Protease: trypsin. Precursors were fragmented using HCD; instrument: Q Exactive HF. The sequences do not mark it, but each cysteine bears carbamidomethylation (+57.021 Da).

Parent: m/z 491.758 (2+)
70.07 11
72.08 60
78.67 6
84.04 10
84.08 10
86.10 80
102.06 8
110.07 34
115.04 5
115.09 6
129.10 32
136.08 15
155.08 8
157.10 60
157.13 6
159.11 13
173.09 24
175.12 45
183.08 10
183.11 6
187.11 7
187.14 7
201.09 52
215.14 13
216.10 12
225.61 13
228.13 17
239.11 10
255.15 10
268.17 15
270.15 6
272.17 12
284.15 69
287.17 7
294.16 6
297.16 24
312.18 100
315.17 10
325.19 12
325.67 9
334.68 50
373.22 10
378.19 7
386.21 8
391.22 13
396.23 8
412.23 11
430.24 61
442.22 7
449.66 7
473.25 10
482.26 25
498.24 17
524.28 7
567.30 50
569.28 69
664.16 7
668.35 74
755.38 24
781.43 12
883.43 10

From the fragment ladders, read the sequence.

For precursor m/z 491.758 and charge 2+: neutral mass 981.501 Da.

Start at 19.018 (water plus a proton) and follow the y series from the C-terminus:
y1 175.12: +156.10 = R
y2 312.18: +137.06 = H
y ion 498.24: +186.06 = tentatively W, or A + D, or E + G, order unknown
y ion 569.28: +71.04 = A
y ion 668.35: +99.07 = V
y ion 755.38: +87.03 = S
Between the last y ion and the whole peptide (MH+): 227.13 = tentatively A + R, or L/I + N, or Q + V, order unknown

Stepping through the b ions from the N-terminus, beginning from a proton (1.007):
b ion 157.10: +156.09 = tentatively R, or G + V, order unknown
b ion 228.13: +71.03 = A
b ion 315.17: +87.04 = S

Combined: [156.09]ASVA[186.06]HR. These steps give only the mass of each gap.

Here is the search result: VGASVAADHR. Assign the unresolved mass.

VG weighs 156.090, for the gap of 156.09.
AD weighs 186.064, for the gap of 186.06.
The whole peptide comes to 981.499 Da, against 981.501 measured.

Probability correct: 99%
Identified fragments:
312.18  y2
668.35  y6
569.28  y5
157.10  b2
72.08  V immonium
334.68  y6 2+
175.12  y1
110.07  H immonium
129.10  a2
297.16  b4-H2O
755.38  y7
228.13  b3
498.24  y4
159.11  SV-CO internal
216.10  GAS internal
315.17  b4
325.67  y6-H2O 2+
287.17  a4
378.19  y7 2+
442.22  y9 2+
187.11  SV internal